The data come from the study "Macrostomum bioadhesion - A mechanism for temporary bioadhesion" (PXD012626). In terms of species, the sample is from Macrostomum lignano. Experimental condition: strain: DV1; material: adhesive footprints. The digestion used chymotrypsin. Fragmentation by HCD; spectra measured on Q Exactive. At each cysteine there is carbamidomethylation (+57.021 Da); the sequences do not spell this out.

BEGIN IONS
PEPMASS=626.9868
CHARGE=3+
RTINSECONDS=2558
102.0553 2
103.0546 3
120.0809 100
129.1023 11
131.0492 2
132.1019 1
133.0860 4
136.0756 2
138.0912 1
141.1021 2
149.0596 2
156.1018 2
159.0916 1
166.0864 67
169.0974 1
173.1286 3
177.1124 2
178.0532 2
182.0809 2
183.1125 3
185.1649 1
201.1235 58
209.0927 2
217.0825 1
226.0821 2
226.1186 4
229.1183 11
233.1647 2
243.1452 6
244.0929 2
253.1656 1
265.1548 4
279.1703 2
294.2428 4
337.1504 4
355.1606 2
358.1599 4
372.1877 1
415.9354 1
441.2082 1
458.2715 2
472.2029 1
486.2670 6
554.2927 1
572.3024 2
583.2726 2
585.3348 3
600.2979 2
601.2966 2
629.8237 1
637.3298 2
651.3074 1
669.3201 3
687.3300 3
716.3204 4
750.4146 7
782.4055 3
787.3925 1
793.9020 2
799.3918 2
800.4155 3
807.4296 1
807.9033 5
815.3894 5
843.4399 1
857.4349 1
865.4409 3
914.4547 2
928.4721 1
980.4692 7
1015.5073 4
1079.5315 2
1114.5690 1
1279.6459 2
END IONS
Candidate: DLENKSLVDDLRSEVF
Conf.: secure, 99%
Modified residues: none
Calculated monoisotopic mass: 1877.9371 Da
Precursor mass error: +0.8 ppm
Share of listed intensity explained: 75%
Observed mass: 1877.939 Da
Residues the ladder does not order: D1-L2, R12-E14
Annotation: 102.0553 immonium E; 120.0809 immonium F; 166.0864 y1; 201.1235 a2; 217.0825 internal SE; 226.0821 internal EN-H2O; 229.1183 b2; 243.1452 internal NK; 244.0929 internal EN; 265.1548 y2; 358.1599 b3; 372.1877 internal ENK; 472.2029 b4; 486.2670 internal LRSE; 572.3024 a5; 583.2726 b5-NH3; 600.2979 b5; 637.3298 y5; 669.3201 b6-H2O; 687.3300 b6; 750.4146 y6; 782.4055 b7-H2O; 799.3918 b14-NH3++; 800.4155 b7; 807.9033 b14++; 857.4349 b15++; 865.4409 y7; 980.4692 y8; 1079.5315 y9; 1279.6459 y11